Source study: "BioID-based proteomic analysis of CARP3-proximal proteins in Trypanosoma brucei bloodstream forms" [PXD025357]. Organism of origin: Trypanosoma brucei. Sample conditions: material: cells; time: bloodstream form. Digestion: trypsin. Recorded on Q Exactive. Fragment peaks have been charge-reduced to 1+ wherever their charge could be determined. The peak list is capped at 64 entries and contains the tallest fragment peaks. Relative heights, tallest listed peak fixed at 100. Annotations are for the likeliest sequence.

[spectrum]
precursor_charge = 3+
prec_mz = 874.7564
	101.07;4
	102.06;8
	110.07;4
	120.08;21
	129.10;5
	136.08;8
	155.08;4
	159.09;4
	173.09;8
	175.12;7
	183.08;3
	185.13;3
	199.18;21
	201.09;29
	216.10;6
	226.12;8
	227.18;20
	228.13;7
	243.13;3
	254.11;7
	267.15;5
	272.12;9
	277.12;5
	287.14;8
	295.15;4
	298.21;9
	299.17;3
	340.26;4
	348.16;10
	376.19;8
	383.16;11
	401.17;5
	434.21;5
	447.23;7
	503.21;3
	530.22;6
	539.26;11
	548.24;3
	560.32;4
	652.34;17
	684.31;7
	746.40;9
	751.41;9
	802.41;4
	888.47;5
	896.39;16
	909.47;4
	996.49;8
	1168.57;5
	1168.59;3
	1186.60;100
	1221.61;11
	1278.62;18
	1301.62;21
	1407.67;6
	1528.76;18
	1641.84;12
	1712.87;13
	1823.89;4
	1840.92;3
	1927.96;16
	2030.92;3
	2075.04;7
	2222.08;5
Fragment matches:
175.12  y1
376.19  y3
539.26  y4
652.34  y5
751.41  y6
888.47  y7
1186.60  y10
1301.62  y11
1528.76  y13
1641.84  y14
1712.87  y15
1840.92  y16
1927.96  y17
2075.04  y18
2222.08  y19
201.09  b2
272.12  b3
401.17  b4
548.24  b5
1168.59  y10-18
1823.89  y16-17
183.08  b2-18
254.11  b3-18
383.16  b4-18
530.22  b5-18
102.06  a1
173.09  a2
185.13  internal-AI
216.10  internal-SQ
228.13  internal-IN
267.15  internal-FF-28
277.12  internal-EF
287.14  internal-SQA
295.15  internal-FF
299.17  internal-AIN
348.16  internal-AEF
434.21  internal-FSQA
101.07  immonium Q
110.07  immonium H
120.08  immonium F
136.08  immonium Y
Possible identities:
#1 EAAEFFSQAINLDPSNHVLYSNR (99%)
Error: -1.4 ppm; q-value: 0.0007; Protein match: Stress-induced protein sti1, putative (Tb05.26K5.210, Q57ZX0); Organism: Trypanosoma brucei; Stretches of unproven order: E1-A2, N11-L12, P14-N16, S21-N22